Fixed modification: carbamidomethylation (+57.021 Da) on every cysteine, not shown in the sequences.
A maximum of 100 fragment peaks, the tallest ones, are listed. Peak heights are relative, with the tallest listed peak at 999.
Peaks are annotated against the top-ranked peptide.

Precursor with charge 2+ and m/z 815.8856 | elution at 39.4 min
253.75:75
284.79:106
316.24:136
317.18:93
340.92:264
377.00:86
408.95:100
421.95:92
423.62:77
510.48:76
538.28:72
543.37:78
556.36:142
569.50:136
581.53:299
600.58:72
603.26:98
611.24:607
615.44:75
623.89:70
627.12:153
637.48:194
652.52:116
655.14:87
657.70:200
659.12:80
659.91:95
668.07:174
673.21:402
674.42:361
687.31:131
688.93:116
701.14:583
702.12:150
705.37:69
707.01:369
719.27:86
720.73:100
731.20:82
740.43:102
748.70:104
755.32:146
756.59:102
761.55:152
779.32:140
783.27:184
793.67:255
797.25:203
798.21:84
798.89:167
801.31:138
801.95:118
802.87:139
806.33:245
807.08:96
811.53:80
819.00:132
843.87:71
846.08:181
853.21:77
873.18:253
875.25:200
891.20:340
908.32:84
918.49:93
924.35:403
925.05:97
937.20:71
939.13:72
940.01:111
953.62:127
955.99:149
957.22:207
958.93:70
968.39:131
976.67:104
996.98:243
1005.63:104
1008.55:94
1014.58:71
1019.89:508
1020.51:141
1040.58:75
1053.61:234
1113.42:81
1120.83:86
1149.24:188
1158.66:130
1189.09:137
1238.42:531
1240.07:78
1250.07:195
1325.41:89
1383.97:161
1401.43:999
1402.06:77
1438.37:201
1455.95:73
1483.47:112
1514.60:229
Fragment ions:
mz,ion
611.24,y5
740.43,y6
924.35,y8
1238.42,y11
1401.43,y12
701.14,y12^2+
707.01,b6
891.20,b8
1020.51,b9
1325.41,b12
873.18,b8-18
Candidate sequences:
1. TQYGQEIAETFGMR - 99%
Elemental formula: C70H107N19O24S; Precursor error: +6.7 ppm; Matched intensity: 27%; Backbone bonds with an ion: 6 of 13; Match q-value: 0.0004; Protein: Ornithine carbamoyltransferase (C8U37_11383, A0A2T5IIQ2); Protein positions: 292-305; Protein's organism: Trichococcus patagoniensis; Order taken from the database: T1-Q2, G4-E6, I7-A8, T10-G12, M13-R14

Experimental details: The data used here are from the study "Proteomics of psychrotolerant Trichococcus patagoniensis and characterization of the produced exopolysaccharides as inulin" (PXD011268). The analysed material came from Trichococcus patagoniensis. Sample conditions: strain: DSM 18806T; material: cells; treatment: growth at 30 °C; extract: French press lysate, in-gel tryptic digest; fraction: gel slice c. Digestion: trypsin. Which instrument and fragmentation? LTQ Orbitrap and CID. Fragments were measured at unit resolution, so match them within 0.5 m/z.